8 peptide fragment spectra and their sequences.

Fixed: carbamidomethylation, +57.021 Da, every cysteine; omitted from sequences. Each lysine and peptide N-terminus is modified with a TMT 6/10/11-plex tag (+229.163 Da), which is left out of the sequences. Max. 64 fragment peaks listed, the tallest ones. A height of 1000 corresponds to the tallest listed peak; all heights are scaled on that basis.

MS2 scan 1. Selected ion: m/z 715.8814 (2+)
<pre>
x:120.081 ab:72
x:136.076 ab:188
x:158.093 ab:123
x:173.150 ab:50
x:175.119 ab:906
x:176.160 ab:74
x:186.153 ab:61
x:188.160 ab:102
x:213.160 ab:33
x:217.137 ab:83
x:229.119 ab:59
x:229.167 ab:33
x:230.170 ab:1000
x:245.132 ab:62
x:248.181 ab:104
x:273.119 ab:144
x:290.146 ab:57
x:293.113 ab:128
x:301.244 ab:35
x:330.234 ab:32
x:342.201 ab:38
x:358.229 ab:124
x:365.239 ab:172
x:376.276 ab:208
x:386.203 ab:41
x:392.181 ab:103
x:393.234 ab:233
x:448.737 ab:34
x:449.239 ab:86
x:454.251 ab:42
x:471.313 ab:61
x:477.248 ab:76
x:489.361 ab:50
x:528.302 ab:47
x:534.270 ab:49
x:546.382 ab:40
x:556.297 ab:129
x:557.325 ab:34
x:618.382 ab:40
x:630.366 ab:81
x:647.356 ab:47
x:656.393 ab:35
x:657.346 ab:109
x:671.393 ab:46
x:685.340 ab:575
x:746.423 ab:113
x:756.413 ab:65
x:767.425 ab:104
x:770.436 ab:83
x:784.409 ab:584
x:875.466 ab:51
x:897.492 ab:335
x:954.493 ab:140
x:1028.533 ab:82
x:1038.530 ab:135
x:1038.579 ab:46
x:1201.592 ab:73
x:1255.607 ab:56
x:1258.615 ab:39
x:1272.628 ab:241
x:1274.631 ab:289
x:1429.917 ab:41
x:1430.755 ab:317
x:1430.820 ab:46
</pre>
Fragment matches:
175.119: y1 +R
290.146: y2 +D
534.270: y4 +MI
647.356: y5 +I
746.423: y6 +V
875.466: y7 +E
1038.530: y8 +Y
393.234: b1 +Y
556.297: b2 +Y
685.340: b3 +E
784.409: b4 +V
897.492: b5 +I
1028.533: b6 +M
158.093: y1-NH3
273.119: y2-NH3
386.203: y3-NH3
365.239: a1
528.302: a2
657.346: a3
756.413: a4
1430.755: precursor
213.160: int VI
217.137: int IM-CO
229.119: int EV
245.132: int IM
293.113: int YE
342.201: int EVI
392.181: int YEV
136.076: immonium Y
230.170: whole tag
Top candidate: YYEVIMIDR
Certainty: 0.99
Formula: C63[13C]4H104N13[15N]O18S
Error: +0.3 ppm
Explained intensity: 69%
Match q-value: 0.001

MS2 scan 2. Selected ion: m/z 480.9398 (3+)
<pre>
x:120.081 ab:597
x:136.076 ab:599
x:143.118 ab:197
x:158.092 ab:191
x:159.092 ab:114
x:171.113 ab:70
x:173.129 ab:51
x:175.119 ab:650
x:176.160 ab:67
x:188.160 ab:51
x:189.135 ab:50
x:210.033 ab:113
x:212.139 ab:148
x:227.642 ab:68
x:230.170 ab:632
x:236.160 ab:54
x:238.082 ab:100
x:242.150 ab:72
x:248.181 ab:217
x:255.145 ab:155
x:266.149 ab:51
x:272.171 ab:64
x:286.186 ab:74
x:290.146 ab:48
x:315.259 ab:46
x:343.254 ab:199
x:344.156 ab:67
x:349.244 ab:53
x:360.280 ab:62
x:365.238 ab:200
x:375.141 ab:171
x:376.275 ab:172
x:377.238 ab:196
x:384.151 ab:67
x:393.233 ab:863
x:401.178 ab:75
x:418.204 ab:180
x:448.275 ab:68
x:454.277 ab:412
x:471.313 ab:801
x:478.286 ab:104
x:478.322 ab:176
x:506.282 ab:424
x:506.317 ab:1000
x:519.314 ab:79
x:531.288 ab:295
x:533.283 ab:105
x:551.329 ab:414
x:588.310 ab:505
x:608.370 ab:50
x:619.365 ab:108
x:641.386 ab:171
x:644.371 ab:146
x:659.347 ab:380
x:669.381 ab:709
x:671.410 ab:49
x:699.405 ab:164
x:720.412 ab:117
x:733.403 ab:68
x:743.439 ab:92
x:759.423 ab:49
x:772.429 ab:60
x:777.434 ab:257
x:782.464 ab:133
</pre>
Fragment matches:
175.119: y1 +R
290.146: y2 +D
418.204: y3 +Q
531.288: y4 +L
266.149: y4^2
588.310: y5 +G
659.347: y6 +A
772.429: y7 +L
393.233: b1 +Y
506.317: b2 +I
669.381: b3 +Y
782.464: b4 +L
158.092: y1-NH3
401.178: y3-NH3
365.238: a1
478.322: a2
641.386: a3
143.118: int GL-CO
171.113: int GL
242.150: int LQ
136.076: immonium Y
230.170: whole tag
Top candidate: YIYLAGLQDR
Certainty: 0.99
Formula: C64[13C]4H106N15[15N]O18
Error: +0.0 ppm
Explained intensity: 53%
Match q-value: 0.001

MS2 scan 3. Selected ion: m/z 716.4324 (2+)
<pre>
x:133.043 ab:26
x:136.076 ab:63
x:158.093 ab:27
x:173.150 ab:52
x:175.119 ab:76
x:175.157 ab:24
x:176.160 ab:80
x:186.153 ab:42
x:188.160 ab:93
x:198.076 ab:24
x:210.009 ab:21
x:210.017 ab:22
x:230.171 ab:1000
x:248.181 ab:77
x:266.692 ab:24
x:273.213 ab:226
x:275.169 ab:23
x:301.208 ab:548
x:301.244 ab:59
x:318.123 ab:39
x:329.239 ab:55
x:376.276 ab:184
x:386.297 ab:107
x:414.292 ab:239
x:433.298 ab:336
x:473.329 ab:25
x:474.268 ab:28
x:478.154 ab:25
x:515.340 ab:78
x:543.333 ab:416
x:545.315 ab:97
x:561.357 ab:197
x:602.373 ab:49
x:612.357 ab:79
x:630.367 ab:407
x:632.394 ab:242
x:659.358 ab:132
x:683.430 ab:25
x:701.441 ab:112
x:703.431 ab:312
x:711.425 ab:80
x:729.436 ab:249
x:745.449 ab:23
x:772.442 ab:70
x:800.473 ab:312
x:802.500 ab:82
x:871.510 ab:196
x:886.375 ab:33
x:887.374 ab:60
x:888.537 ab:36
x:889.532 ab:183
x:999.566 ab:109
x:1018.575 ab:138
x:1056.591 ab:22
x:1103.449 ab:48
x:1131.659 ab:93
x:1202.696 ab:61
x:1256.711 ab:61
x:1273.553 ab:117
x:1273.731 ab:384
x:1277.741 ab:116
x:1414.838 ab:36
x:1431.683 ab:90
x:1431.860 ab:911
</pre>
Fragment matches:
376.276: y1 +K
433.298: y2 +G
561.357: y3 +Q
632.394: y4 +A
703.431: y5 +A
802.500: y6 +V
889.532: y7 +S
1018.575: y8 +E
1131.659: y9 +I
301.208: b1 +A
414.292: b2 +I
543.333: b3 +E
630.367: b4 +S
729.436: b5 +V
800.473: b6 +A
871.510: b7 +A
999.566: b8 +Q
1056.591: b9 +G
612.357: b4-H2O
711.425: b5-H2O
273.213: a1
386.297: a2
515.340: a3
602.373: a4
701.441: a5
1431.860: precursor
230.171: whole tag
Top candidate: AIESVAAQGK
Certainty: 0.99
Formula: C57[13C]8H112N14[15N]2O19
Error: +0.3 ppm
Explained intensity: 75%
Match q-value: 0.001

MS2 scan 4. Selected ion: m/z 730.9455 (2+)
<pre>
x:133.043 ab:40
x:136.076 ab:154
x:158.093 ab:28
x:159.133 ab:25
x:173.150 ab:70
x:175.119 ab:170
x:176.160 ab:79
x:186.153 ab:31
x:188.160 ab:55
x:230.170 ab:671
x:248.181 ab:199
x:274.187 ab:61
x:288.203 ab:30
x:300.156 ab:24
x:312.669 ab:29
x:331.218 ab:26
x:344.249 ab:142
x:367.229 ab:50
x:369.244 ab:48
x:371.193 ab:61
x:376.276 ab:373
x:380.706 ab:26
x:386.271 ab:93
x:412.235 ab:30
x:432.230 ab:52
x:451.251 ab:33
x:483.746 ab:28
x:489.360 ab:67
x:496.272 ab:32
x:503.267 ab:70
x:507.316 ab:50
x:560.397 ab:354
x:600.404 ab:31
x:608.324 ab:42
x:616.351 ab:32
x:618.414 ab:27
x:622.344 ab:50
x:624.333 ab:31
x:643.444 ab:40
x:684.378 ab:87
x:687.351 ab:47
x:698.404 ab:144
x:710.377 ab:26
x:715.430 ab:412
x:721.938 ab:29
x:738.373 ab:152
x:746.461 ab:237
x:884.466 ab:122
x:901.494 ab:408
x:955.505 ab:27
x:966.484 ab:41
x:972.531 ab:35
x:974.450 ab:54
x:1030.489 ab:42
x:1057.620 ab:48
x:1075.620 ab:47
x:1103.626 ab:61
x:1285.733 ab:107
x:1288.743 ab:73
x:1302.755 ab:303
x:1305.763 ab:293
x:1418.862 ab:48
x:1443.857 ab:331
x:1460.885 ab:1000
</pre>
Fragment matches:
376.276: y1 +K
489.360: y2 +I
560.397: y3 +A
746.461: y5 +AD
1075.620: y8 +LTD
386.271: b1 +R
600.404: b3 +LT
715.430: b4 +D
901.494: b6 +AD
451.251: b6^2
972.531: b7 +A
698.404: b4-NH3
884.466: b6-NH3
955.505: b7-NH3
721.938: precursor-H2O^2
1460.885: precursor
300.156: int DAI
371.193: int ADAI
230.170: whole tag
Top candidate: RLTDADAIK
Certainty: 0.99
Formula: C58[13C]8H115N15[15N]2O19
Error: +0.0 ppm
Explained intensity: 55%
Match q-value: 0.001

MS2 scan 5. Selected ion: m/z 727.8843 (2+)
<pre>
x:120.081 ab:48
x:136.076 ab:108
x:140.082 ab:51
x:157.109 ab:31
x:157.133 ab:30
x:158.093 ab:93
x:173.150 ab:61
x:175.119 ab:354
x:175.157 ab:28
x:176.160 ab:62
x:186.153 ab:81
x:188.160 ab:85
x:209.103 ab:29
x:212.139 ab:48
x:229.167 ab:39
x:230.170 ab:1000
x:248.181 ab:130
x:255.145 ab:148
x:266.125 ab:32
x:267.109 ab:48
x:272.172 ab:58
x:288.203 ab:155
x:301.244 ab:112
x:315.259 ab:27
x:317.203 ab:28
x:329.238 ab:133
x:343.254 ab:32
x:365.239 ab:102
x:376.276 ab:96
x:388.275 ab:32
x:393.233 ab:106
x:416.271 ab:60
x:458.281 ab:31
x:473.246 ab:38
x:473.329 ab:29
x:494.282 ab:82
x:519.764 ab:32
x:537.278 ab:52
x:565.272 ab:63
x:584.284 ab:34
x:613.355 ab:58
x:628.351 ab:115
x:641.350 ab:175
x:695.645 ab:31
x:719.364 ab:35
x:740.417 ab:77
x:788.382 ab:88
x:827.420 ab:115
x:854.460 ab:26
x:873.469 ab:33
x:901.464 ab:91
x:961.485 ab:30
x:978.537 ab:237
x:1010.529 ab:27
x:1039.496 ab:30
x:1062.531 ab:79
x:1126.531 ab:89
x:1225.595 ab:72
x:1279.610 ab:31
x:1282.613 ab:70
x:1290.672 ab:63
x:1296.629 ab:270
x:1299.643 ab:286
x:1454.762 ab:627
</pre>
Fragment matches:
175.119: y1 +R
288.203: y2 +L
827.420: y6
1039.496: y8 +PD
1126.531: y9 +S
329.238: b1 +V
416.271: b2 +S
628.351: b4 +PD
788.382: b5 +C
901.464: b6 +L
519.764: b7^2 +H
584.284: b8^2 +E
157.109: y1-H2O
158.093: y1-NH3
537.278: y4-NH3
301.244: a1
388.275: a2
873.469: a6
1454.762: precursor
230.170: whole tag
Top candidate: VSPDCLHELR
Certainty: 0.99
Formula: C59[13C]4H104N17[15N]O19S
Error: -0.7 ppm
Explained intensity: 50%
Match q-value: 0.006

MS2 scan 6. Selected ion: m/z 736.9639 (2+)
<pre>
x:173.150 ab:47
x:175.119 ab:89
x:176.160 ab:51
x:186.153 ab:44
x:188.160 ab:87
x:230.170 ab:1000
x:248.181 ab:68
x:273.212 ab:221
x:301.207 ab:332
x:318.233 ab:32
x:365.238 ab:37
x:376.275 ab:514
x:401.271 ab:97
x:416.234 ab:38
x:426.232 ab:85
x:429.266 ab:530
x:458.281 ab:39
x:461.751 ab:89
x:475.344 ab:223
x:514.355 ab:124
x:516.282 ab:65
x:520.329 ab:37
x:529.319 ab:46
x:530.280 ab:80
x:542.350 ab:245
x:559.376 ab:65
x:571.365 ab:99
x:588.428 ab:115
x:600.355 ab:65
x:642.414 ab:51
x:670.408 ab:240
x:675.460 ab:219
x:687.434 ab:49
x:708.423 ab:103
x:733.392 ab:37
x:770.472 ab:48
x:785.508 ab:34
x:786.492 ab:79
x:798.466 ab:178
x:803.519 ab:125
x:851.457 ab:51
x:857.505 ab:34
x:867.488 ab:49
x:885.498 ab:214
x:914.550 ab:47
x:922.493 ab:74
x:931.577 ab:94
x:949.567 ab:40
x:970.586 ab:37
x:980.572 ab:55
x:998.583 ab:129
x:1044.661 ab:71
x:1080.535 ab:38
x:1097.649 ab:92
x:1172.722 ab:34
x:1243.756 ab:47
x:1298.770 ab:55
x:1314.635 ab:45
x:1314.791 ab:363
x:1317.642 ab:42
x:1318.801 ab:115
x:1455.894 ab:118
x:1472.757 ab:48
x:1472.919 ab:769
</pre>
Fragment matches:
376.275: y1 +K
475.344: y2 +V
588.428: y3 +L
675.460: y4 +S
803.519: y5 +Q
931.577: y6 +Q
1044.661: y7 +L
1172.722: y8 +Q
301.207: b1 +A
429.266: b2 +Q
542.350: b3 +L
670.408: b4 +Q
798.466: b5 +Q
885.498: b6 +S
998.583: b7 +L
1097.649: b8 +V
785.508: y5-H2O
786.492: y5-NH3
914.550: y6-NH3
867.488: b6-H2O
980.572: b7-H2O
273.212: a1
401.271: a2
514.355: a3
642.414: a4
770.472: a5
857.505: a6
970.586: a7
1472.919: precursor
230.170: whole tag
Top candidate: AQLQQSLVK
Certainty: 0.99
Formula: C60[13C]8H119N15[15N]2O18
Error: +0.3 ppm
Explained intensity: 72%
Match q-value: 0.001

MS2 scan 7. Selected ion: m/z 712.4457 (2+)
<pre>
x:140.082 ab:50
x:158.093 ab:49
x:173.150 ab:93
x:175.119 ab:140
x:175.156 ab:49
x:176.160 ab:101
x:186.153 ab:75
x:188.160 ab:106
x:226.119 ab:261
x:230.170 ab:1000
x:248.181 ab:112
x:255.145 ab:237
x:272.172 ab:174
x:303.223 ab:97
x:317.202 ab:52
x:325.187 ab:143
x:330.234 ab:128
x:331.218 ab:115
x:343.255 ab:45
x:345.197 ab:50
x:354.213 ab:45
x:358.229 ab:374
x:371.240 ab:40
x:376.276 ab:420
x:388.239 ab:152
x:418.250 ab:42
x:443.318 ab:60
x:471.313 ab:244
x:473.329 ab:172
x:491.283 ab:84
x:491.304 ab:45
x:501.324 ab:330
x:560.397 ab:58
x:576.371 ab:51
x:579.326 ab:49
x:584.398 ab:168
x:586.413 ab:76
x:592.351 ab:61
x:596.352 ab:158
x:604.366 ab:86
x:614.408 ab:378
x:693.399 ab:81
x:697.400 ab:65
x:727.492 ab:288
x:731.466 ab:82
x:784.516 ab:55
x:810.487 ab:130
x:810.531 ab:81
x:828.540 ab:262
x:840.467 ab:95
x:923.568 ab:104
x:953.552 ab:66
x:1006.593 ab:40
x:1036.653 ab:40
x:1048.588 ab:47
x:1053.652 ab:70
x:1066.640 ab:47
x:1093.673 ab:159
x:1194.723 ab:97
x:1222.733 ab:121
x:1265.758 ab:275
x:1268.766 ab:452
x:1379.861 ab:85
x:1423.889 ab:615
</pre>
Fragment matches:
175.119: y1 +R
272.172: y2 +P
371.240: y3 +V
596.352: y5 +PQ
697.400: y6 +T
810.487: y7 +L
923.568: y8 +I
1036.653: y9 +L
1093.673: y10 +G
331.218: b1 +T
388.239: b2 +G
501.324: b3 +L
614.408: b4 +I
727.492: b5 +L
828.540: b6 +T
1053.652: b8 +PQ
158.093: y1-NH3
255.145: y2-NH3
354.213: y3-NH3
579.326: y5-NH3
810.531: b6-H2O
303.223: a1
473.329: a3
586.413: a4
1423.889: precursor
325.187: int PQV
230.170: whole tag
Top candidate: TGLILTPQVPR
Certainty: 0.99
Formula: C62[13C]4H115N16[15N]O17
Error: +0.5 ppm
Explained intensity: 54%
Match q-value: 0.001

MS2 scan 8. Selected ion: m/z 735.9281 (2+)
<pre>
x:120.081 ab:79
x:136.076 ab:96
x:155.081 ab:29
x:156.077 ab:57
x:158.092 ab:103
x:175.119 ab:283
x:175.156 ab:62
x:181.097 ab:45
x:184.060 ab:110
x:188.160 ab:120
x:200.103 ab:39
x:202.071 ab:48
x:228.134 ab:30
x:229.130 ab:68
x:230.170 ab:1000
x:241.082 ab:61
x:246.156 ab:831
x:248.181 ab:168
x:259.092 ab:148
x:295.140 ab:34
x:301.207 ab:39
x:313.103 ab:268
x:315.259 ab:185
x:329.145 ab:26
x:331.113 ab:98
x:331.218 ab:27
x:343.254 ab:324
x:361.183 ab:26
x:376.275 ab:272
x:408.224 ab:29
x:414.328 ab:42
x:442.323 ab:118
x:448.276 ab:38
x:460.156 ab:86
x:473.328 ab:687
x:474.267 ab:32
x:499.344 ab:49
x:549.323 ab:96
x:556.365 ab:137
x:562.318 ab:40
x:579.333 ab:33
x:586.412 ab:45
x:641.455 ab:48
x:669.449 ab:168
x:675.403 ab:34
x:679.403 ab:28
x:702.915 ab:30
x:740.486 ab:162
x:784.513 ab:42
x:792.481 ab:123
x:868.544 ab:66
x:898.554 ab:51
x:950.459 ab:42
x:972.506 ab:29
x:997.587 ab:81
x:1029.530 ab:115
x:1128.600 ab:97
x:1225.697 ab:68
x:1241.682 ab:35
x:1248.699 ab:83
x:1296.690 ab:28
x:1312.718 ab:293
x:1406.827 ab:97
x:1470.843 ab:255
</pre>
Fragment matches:
175.119: y1 +R
246.156: y2 +A
361.183: y3 +D
474.267: y4 +I
972.506: y9
1029.530: y10 +G
1128.600: y11 +V
343.254: b1 +L
442.323: b2 +V
499.344: b3 +G
556.365: b4 +G
669.449: b5 +L
740.486: b6 +A
868.544: b7 +Q
997.587: b8 +E
1225.697: b10 +ID
158.092: y1-NH3
229.130: y2-NH3
315.259: a1
414.328: a2
641.455: a5
1470.843: precursor
228.134: int GGL
329.145: int AQE
230.170: whole tag
Top candidate: LVGGLAQEIDAR
Certainty: 0.99
Formula: C61[13C]4H112N17[15N]O20
Error: +0.8 ppm
Explained intensity: 54%
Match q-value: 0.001

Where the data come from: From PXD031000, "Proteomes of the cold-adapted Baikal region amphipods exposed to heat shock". Experimental condition: organism: Eulimnogammarus verrucosus; material: whole body; mixed conditions: heat shock (24.6 °C, 24 h), control 6 °C before and after exposition, pooled reference. Digestion of the proteins employed trypsin. Acquisition instrument: Q Exactive. Processing: isotope clusters collapsed and converted to charge 1; other peaks left as measured.